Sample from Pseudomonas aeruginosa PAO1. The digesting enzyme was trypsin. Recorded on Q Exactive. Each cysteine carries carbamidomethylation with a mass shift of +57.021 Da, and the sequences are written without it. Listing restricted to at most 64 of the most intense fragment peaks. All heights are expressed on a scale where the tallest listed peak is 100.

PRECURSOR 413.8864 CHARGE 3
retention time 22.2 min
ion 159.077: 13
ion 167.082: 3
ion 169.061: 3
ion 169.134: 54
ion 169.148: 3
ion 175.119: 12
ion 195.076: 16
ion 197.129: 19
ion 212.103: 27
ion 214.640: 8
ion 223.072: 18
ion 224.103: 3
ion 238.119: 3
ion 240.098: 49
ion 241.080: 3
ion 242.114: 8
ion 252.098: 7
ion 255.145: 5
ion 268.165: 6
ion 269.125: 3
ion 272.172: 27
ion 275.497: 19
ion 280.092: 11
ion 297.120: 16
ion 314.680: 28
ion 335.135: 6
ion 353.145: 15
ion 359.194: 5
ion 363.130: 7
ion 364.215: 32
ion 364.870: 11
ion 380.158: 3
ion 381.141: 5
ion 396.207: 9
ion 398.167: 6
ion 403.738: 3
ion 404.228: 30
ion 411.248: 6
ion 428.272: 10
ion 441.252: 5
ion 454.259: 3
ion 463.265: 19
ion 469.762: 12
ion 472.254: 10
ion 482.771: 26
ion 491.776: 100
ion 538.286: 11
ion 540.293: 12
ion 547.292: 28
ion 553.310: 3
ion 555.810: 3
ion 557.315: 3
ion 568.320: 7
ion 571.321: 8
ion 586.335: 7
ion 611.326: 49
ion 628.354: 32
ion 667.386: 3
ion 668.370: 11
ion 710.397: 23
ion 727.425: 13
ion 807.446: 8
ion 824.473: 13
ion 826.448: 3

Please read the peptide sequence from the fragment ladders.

The precursor at m/z 413.8864 with charge 3+ has a neutral mass of 1238.637 Da.

Take water plus a proton (19.018) as the start and read the y series from the C-terminus:
y1 175.119: +156.101 = R
y2 272.172: +97.053 = P
y3 428.272: +156.100 = R
y4 557.315: +129.043 = E
y5 628.354: +71.039 = A
y6 727.425: +99.071 = V
y7 824.473: +97.048 = P
Last y ion to MH+: 415.17 = an unread stretch

Together the steps give [gap 415.17]PVAERPR, with each open stretch written as its mass.

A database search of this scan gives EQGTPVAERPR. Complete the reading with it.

The gap of 415.17 is EQGT, calculated 415.170.
Whole peptide: calculated 1238.637 Da, measured 1238.637.

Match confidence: secure
Fragment assignments: internal GT (159.077), internal PV-CO (169.134), y1 (175.119), internal PV (197.129), y3++ (214.640), b2-H2O (240.098), b2-NH3 (241.080), y2-NH3 (255.145), internal PVA (268.165), y2 (272.172), b3-H2O (297.120), y5++ (314.680), y6++ (364.215), b4-H2O (398.167), y7-H2O++ (403.738), y7-NH3++ (404.228), y3-NH3 (411.248), y3 (428.272), y8-H2O++ (454.259), y8++ (463.265), y9-H2O++ (482.771), y9++ (491.776), y4-NH3 (540.293), y10-NH3++ (547.292), internal PVAER (553.310), y10++ (555.810), y4 (557.315), y5-NH3 (611.326), y5 (628.354), y6-NH3 (710.397), y6 (727.425), y7-NH3 (807.446), y7 (824.473)